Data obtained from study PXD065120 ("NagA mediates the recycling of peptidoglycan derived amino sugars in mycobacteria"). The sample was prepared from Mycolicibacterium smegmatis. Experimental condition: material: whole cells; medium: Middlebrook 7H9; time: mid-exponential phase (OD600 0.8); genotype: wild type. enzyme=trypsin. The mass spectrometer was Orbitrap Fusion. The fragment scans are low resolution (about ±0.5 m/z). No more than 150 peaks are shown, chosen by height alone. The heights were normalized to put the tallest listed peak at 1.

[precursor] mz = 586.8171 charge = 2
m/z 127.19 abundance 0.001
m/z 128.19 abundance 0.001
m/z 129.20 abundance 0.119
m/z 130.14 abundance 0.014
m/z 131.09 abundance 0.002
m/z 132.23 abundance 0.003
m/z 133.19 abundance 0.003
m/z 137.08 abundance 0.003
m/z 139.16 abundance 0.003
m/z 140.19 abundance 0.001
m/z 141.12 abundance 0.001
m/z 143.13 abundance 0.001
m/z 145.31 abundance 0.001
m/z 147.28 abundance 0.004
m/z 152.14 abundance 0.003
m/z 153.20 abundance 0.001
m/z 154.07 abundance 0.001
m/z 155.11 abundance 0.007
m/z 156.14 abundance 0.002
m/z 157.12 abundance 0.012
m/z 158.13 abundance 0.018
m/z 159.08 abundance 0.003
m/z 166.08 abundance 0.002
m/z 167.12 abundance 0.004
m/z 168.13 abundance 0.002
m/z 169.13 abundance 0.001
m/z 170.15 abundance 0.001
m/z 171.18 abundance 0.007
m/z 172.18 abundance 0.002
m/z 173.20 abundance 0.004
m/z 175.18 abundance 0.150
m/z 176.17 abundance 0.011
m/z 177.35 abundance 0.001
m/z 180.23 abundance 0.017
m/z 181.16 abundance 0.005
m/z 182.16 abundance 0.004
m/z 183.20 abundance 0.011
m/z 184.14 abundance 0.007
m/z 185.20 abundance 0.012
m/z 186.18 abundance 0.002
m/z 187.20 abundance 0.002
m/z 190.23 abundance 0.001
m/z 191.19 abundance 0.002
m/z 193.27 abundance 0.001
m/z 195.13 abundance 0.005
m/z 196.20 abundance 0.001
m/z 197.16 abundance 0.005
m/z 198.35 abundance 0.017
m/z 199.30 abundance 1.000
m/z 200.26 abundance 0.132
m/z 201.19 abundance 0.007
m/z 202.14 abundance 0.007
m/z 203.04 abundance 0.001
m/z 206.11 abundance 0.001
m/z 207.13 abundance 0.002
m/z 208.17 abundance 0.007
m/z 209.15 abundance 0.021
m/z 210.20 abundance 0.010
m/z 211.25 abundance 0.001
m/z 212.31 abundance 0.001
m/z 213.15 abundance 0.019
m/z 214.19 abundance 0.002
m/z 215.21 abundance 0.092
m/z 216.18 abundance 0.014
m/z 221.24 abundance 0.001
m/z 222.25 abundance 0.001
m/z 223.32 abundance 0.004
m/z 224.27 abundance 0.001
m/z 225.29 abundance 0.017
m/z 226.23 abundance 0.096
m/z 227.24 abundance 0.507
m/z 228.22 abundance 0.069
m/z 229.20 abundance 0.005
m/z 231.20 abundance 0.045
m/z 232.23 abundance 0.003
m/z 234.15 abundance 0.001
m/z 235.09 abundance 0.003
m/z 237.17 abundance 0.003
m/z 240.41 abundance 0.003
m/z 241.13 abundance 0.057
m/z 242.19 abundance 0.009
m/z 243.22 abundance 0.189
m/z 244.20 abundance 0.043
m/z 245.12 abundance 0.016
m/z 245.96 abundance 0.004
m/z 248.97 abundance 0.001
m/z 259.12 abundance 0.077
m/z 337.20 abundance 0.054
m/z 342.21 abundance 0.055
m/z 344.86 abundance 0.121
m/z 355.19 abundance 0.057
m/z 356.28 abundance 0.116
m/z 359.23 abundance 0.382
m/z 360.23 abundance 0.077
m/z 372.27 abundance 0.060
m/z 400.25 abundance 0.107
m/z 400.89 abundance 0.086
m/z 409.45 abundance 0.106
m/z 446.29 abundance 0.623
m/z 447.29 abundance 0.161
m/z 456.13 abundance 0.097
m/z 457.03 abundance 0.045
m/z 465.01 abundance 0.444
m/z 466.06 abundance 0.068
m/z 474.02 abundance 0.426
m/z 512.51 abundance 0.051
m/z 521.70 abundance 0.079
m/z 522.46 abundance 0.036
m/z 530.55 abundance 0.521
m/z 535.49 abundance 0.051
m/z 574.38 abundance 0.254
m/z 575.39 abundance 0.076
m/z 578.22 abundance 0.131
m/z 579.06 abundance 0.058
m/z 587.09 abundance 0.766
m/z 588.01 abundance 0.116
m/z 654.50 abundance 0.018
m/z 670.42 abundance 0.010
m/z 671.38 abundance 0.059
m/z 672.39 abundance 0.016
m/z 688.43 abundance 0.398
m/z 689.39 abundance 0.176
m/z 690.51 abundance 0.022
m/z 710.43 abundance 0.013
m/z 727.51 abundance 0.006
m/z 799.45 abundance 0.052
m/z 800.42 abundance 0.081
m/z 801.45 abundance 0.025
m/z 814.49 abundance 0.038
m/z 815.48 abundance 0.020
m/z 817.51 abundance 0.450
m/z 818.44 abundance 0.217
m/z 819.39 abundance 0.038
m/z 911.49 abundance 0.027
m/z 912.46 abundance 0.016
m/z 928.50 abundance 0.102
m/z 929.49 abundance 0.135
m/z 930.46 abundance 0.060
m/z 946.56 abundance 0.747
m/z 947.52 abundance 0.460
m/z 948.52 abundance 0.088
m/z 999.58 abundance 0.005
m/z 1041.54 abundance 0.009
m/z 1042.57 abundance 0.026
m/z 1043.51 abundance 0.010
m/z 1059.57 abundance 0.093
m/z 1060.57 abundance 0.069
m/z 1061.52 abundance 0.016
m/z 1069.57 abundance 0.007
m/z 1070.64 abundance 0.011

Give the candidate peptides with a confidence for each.
LLEENKSPSR (very strong, 99%)

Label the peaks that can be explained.
| m/z | ion |
|---|---|
| 175.18 | y1 +R |
| 359.23 | y3 +PS |
| 446.29 | y4 +S |
| 574.38 | y5 +K |
| 688.43 | y6 +N |
| 344.86 | y6++ |
| 817.51 | y7 +E |
| 409.45 | y7++ |
| 946.56 | y8 +E |
| 474.02 | y8++ |
| 1059.57 | y9 +L |
| 530.55 | y9++ |
| 227.24 | b2 +LL |
| 356.28 | b3 +E |
| 814.49 | b7 |
| 911.49 | b8 +P |
| 342.21 | y3-NH3 |
| 671.38 | y6-NH3 |
| 799.45 | y7-H2O |
| 800.42 | y7-NH3 |
| 400.25 | y7-H2O++ |
| 928.50 | y8-H2O |
| 929.49 | y8-NH3 |
| 1042.57 | y9-NH3 |
| 209.15 | b2-H2O |
| 199.30 | a2 |
| 360.23 | y3 isotope |
| 447.29 | y4 isotope |
| 575.39 | y5 isotope |
| 672.39 | y6-NH3 isotope |
| 689.39 | y6 isotope |
| 801.45 | y7-NH3 isotope |
| 815.48 | b7 isotope |
| 818.44 | y7 isotope |
| 912.46 | b8 isotope |
| 930.46 | y8-NH3 isotope |
| 947.52 | y8 isotope |
| 1043.51 | y9-NH3 isotope |
| 1060.57 | y9 isotope |

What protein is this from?
Isocitrate dehydrogenase [NADP] (MSMEG_1654, A0QSZ3), residues 643 to 652.

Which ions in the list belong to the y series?
y1, y3, y4, y5, y6, y7, y8 and y9.

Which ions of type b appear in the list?
b2, b3, b7 and b8.